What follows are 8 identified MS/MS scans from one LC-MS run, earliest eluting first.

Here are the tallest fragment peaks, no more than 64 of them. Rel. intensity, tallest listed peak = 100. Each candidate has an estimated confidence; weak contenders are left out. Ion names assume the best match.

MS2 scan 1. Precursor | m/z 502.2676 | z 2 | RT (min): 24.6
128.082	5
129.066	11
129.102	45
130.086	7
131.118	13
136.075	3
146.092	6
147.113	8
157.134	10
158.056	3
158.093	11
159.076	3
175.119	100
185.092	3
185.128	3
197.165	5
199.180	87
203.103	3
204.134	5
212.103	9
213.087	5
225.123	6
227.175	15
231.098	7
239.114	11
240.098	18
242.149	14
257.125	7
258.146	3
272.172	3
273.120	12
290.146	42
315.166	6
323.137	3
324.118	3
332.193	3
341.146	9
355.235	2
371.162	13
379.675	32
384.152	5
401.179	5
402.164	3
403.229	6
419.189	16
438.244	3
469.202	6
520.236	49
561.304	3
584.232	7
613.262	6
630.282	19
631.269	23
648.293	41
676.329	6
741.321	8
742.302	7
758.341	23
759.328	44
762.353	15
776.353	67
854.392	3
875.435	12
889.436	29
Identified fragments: {"y1 +R": 175.12, "y2 +D": 290.15, "y3 +E": 419.19, "y4 +T": 520.24, "y5 +Q": 648.29, "y6 +Q": 776.35, "y7 +L": 889.44, "b2 +IL": 227.18, "b3 +Q": 355.24, "y1-NH3": 158.09, "y2-NH3": 273.12, "y3-H2O": 401.18, "y3-NH3": 402.16, "y5-H2O": 630.28, "y5-NH3": 631.27, "y6-H2O": 758.34, "y6-NH3": 759.33, "y6-H2O(2+)": 379.68, "a2": 199.18, "internal TE-CO": 203.10, "internal TE-H2O": 213.09, "internal TE": 231.10, "internal LQ": 242.15, "internal QQ": 257.13}
Assignment: ILQQTEDR picked at isotope +1 (0.99)
Explained intensity: 68% | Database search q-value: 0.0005 | Protein match: TPR domain protein (TDE_1092, Q73NR0)

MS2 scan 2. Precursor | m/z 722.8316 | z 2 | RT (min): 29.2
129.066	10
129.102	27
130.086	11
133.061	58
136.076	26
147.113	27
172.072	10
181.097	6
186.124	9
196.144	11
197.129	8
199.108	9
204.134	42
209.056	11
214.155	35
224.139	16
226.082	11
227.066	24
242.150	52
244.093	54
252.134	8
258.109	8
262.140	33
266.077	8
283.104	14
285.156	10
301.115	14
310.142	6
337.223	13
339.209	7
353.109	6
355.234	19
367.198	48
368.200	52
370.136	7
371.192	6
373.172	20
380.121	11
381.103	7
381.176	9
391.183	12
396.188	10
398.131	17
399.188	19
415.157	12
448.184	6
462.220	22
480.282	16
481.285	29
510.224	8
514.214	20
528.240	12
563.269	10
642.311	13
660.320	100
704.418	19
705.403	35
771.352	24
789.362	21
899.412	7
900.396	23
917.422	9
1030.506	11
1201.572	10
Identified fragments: {"y1 +K": 147.11, "y2 +D": 262.14, "y3 +E": 391.18, "y4 +A": 462.22, "y5 +T": 563.27, "y6 +P": 660.32, "y7 +E": 789.36, "y8 +Q": 917.42, "y9 +L": 1030.51, "y11 +GN": 1201.57, "b2 +DQ": 244.09, "b3 +G": 301.12, "b4 +N": 415.16, "b5 +L": 528.24, "y1-H2O": 129.10, "y1-NH3": 130.09, "y3-H2O": 373.17, "y6-H2O": 642.31, "y7-H2O": 771.35, "y8-H2O": 899.41, "y8-NH3": 900.40, "b2-H2O": 226.08, "b2-NH3": 227.07, "b3-H2O": 283.10, "b4-NH3": 398.13, "internal GN": 172.07, "internal PT-H2O": 181.10, "internal PT": 199.11, "internal LQ-CO": 214.16, "internal LQ": 242.15, "internal QE": 258.11, "internal GNL": 285.16, "internal LQE": 371.19, "internal EPTA": 399.19, "internal PTAED": 514.21}
Assignment: DQGNLQEPTAEDK (0.99)
Precursor mass error: +0.6 ppm | Explained intensity: 58% | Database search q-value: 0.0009 | Protein match: Flagellar filament outer layer protein (flaA, Q73M00)

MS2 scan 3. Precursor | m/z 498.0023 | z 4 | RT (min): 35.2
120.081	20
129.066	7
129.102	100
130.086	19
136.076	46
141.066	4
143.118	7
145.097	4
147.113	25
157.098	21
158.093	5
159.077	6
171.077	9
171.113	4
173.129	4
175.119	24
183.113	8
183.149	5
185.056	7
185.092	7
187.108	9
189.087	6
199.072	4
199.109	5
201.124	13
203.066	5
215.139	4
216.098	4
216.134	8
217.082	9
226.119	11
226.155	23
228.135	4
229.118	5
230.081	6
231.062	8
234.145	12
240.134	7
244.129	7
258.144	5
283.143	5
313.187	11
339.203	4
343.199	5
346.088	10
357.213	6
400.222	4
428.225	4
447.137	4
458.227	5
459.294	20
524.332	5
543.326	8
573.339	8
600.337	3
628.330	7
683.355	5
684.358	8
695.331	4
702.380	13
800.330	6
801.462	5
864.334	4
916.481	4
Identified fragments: {"y1 +K": 147.11, "y2 +S": 234.15, "y4 +PK": 459.29, "y5 +N": 573.34, "y6 +E": 702.38, "y8 +DV": 916.48, "b2 +ID": 229.12, "b3 +K": 357.21, "b6 +VDG": 628.33, "y1-H2O": 129.10, "y1-NH3": 130.09, "y2-H2O": 216.13, "b3-H2O": 339.20, "a2": 201.12, "a6": 600.34, "internal PKS": 313.19, "internal DKV": 343.20, "internal DDD": 346.09, "internal KVDG": 400.22, "internal TDDD": 447.14, "internal DKVD": 458.23}
Assignment: IDKVDGITDDDVENPKSK picked at isotope +1 (0.99)
Explained intensity: 45% | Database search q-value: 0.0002 | Protein match: Cytoplasmic filament protein A (cfpA, Q73PF7)

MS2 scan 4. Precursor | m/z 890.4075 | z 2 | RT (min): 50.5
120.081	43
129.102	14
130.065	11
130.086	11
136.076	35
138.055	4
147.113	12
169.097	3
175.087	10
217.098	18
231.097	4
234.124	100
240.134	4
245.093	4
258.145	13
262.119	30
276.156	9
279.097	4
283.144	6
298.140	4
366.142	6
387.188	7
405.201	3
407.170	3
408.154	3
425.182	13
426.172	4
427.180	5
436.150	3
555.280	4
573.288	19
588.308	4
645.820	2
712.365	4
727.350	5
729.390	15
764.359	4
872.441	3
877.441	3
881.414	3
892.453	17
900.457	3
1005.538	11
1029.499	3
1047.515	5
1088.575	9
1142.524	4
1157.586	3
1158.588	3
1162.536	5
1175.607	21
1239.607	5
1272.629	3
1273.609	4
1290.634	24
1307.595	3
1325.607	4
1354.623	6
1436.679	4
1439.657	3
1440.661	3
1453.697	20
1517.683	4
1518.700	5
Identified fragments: {"y1 +K": 147.11, "y2 +E": 276.16, "y3 +E": 405.20, "y5 +PA": 573.29, "y6 +R": 729.39, "y7 +Y": 892.45, "y8 +L": 1005.54, "y10 +SM[+15.9949]": 1239.61, "y11 +D": 1354.62, "y12 +Y": 1517.68, "b2 +NF": 262.12, "b3 +Y": 425.18, "y1-H2O": 129.10, "y1-NH3": 130.09, "y2-H2O": 258.15, "y3-H2O": 387.19, "y5-H2O": 555.28, "y6-NH3": 712.37, "y9-CH4SO": 1088.58, "y10-CH4SO": 1175.61, "y11-CH4SO": 1290.63, "y12-CH4SO": 1453.70, "b2-NH3": 245.09, "b3-H2O": 407.17, "b3-NH3": 408.15, "b9-CH4SO": 1142.52, "b12-CH4SO": 1439.66, "a2": 234.12, "internal PA": 169.10, "internal YD": 279.10, "internal PAE": 298.14, "internal PAEE": 427.18, "imm F": 120.08, "imm Y": 136.08, "b12-CH4SO iso1": 1440.66, "y12 iso1": 1518.70}
Assignment: NFYDSM[+15.9949]LYRPAEEK picked at isotope +1 (0.99)
Explained intensity: 79% | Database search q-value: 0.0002 | Protein match: Outer membrane protein assembly factor BamA (TDE_2601, Q73JH4)

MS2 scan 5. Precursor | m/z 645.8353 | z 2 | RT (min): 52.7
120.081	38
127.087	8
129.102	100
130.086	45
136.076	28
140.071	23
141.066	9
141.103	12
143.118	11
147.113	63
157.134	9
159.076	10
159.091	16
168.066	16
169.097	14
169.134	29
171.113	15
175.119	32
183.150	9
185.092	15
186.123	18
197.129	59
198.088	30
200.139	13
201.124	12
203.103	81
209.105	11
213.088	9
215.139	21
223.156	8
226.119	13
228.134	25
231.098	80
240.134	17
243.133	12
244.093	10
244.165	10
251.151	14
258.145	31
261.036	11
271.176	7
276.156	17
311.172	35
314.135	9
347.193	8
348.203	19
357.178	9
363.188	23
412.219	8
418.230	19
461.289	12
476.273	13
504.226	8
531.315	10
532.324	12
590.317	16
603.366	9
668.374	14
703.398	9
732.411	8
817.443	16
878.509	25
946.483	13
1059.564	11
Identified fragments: {"y1 +K": 147.11, "y2 +E": 276.16, "y3 +S": 363.19, "y4 +L": 476.27, "y5 +N": 590.32, "y6 +L": 703.40, "y7 +N": 817.44, "y8 +E": 946.48, "y9 +L": 1059.56, "b2 +TE": 231.10, "y1-H2O": 129.10, "y1-NH3": 130.09, "y2-H2O": 258.15, "b2-H2O": 213.09, "a2": 203.10, "internal LEN": 357.18}
Assignment: TELENLNLSEK picked at isotope +1 (0.99)
Explained intensity: 41% | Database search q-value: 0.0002 | Protein match: DNA repair protein RecN (recN, Q73N55)

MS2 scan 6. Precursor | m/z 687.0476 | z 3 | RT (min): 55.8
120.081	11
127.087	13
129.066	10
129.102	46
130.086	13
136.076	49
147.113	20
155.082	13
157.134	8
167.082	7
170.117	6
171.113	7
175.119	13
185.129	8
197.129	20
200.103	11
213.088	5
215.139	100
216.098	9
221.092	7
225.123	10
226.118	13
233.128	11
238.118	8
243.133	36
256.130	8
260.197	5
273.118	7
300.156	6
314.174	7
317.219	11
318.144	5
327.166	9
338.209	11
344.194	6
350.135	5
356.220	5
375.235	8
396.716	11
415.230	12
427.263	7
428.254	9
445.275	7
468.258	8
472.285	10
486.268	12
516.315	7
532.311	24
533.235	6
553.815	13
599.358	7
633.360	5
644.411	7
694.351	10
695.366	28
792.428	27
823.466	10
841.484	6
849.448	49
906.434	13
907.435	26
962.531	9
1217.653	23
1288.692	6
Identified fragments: {"y1 +K": 147.11, "y2 +I": 260.20, "y3 +G": 317.22, "y4 +Q": 445.28, "y5 +S": 532.31, "y6 +Y": 695.37, "y7 +P": 792.43, "y7(2+)": 396.72, "y8 +G": 849.45, "y9 +I": 962.53, "y12 +PSA": 1217.65, "y13 +A": 1288.69, "b2 +EI": 243.13, "b3 +I": 356.22, "b8": 841.48, "y1-H2O": 129.10, "y1-NH3": 130.09, "y4-NH3": 428.25, "b2-H2O": 225.12, "b3-H2O": 338.21, "b8-H2O": 823.47, "a2": 215.14, "internal GP-CO": 127.09, "internal GP": 155.08, "internal IA-CO": 157.13, "internal IG": 171.11, "internal IA": 185.13, "internal TN": 216.10, "internal APS-H2O": 238.12, "internal APS": 256.13, "internal SQG": 273.12, "internal GPY": 318.14, "internal APSA": 327.17, "internal TNK": 344.19, "internal ATNK": 415.23, "internal PYSQG": 533.24, "imm Y": 136.08}
Assignment: EIIATNKAPSAIGPYSQGIK picked at isotope +1 (0.99)
Explained intensity: 70% | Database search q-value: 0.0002 | Protein match: Endoribonuclease L-PSP, putative (TDE_2069, Q73KZ8)

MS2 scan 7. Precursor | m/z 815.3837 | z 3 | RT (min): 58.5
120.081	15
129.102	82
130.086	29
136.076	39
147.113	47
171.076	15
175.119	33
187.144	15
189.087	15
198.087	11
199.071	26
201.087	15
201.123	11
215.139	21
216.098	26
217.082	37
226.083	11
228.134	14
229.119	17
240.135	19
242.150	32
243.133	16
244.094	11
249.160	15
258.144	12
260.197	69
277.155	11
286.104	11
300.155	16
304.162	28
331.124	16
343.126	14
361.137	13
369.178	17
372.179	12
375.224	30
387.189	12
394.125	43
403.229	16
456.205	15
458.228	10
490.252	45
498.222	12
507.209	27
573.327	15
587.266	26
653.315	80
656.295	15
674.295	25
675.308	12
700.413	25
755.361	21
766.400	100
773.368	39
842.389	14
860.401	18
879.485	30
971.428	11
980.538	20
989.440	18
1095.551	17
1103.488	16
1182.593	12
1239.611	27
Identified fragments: {"y1 +K": 147.11, "y2 +L": 260.20, "y3 +D": 375.22, "y4 +D": 490.25, "y5 +Y": 653.32, "y6 +L": 766.40, "y7 +I": 879.49, "y8 +T": 980.54, "y9 +D": 1095.55, "y10 +S": 1182.59, "y11 +G": 1239.61, "b2 +KE": 258.14, "b3 +E": 387.19, "b4 +A": 458.23, "b5 +E": 587.27, "b6 +S": 674.30, "b7 +V": 773.37, "b8 +S": 860.40, "b9 +E": 989.44, "b10 +N": 1103.49, "y1-H2O": 129.10, "y1-NH3": 130.09, "b2-H2O": 240.14, "b3-H2O": 369.18, "b6-H2O": 656.30, "b7-H2O": 755.36, "b8-H2O": 842.39, "b9-H2O": 971.43, "internal TI-CO": 187.14, "internal ES-CO": 189.09, "internal NT-H2O": 198.09, "internal ES-H2O": 199.07, "internal EA": 201.09, "internal DL-CO": 201.12, "internal TI": 215.14, "internal NT": 216.10, "internal ES": 217.08, "internal EN-H2O": 226.08, "internal DL": 229.12, "internal EN": 244.09, "internal LY-CO": 249.16, "internal LY": 277.16, "internal SEN": 331.12, "internal TGSD": 361.14, "internal YDD": 394.13, "internal LYDD": 507.21, "imm Y": 136.08}
Assignment: KEEAESVSENTGSDTILYDDLK picked at isotope +1 (0.99)
Explained intensity: 80% | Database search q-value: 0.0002 | Protein match: Lipoprotein, putative (TDE_1185, Q73NG7)

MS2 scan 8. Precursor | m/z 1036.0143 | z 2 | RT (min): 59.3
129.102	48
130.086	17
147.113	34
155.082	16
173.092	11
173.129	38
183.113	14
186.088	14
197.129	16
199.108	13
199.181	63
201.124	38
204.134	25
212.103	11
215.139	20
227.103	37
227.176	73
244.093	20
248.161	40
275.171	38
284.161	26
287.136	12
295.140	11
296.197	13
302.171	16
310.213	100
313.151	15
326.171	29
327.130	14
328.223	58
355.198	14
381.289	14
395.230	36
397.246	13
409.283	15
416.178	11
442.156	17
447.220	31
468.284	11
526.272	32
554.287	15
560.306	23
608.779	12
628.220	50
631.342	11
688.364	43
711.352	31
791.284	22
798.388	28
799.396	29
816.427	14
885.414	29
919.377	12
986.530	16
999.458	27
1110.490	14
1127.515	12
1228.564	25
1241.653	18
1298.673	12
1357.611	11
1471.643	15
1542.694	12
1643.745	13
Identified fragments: {"y1 +K": 147.11, "y2 +T": 248.16, "y3 +F": 395.23, "y4 +M": 526.27, "y6 +GQ": 711.35, "y7 +S": 798.39, "y8 +S": 885.41, "y9 +N": 999.46, "y10 +Q": 1127.52, "y11 +T": 1228.56, "y12 +E": 1357.61, "y13 +N": 1471.64, "y14 +A": 1542.69, "y15 +T": 1643.75, "b2 +LL": 227.18, "b3 +T": 328.22, "y1-H2O": 129.10, "y1-NH3": 130.09, "y10-NH3": 1110.49, "b3-H2O": 310.21, "b4-H2O": 409.28, "a2": 199.18, "internal TA-H2O": 155.08, "internal TA": 173.09, "internal TV-CO": 173.13, "internal TV-H2O": 183.11, "internal AN": 186.09, "internal LT-H2O": 197.13, "internal TV": 201.12, "internal LT": 215.14, "internal NE": 244.09, "internal TVT-H2O": 284.16, "internal TAN": 287.14, "internal TVT": 302.17, "internal TANE": 416.18, "y7 iso1": 799.40}
Assignment: LLTVTANETQNSSGQMFTK picked at isotope +1 (0.99)
Explained intensity: 65% | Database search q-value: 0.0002 | Protein match: Cytosol non-specific dipeptidase (TDE_2228, Q73KJ0)

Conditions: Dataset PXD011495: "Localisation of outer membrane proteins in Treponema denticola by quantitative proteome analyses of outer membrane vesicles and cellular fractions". Organism(s): Treponema denticola ATCC 35405. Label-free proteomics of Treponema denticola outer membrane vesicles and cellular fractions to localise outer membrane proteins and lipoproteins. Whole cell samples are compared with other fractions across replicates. Sample details: strain: ATCC 35405. The proteins underwent trypsin digestion. Precursors were fragmented using HCD; instrument: Q Exactive.